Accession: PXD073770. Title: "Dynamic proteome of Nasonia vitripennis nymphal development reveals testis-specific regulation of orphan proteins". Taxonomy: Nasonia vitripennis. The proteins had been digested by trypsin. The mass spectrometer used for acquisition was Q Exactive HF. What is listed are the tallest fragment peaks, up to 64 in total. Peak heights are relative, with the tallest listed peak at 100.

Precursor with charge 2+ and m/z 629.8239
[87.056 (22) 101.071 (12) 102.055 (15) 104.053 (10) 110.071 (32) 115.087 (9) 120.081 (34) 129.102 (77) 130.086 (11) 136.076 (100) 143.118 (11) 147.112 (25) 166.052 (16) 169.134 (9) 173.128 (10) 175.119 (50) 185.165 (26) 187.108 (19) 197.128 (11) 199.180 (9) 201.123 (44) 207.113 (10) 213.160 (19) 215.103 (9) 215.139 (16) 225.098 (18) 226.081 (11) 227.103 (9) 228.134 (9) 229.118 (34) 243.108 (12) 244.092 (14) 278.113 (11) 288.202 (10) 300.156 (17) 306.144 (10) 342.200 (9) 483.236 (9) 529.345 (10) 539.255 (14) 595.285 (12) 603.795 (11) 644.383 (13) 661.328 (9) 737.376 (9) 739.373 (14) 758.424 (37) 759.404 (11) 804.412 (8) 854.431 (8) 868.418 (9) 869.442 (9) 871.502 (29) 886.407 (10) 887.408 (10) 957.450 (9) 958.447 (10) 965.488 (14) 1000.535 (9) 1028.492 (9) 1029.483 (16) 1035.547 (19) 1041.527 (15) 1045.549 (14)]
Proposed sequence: GSNELNDQLLR
ID confidence: highly likely
Other possibilities: none in contention
Calculated monoisotopic mass: 1257.6313 Da
Mass error: +1.5 ppm
Source protein: Aromatic-L-amino-acid decarboxylase (100119990, A0A7M7G4B6)
Protein positions: 414-424
Measured neutral mass: 1257.633 Da
Peaks accounted for: immonium N (87.056), immonium Q (101.071), immonium E (102.055), y1 (175.119), y2 (288.202), y4 (529.345), y5 (644.383), y6 (758.424), y7 (871.502), y8 (1000.535)
Probably co-isolated: DIAAQYTTMSR [z=2] - b2 (229.118), b3 (300.156), y5 (595.285), y7 (886.407), y8 (957.450)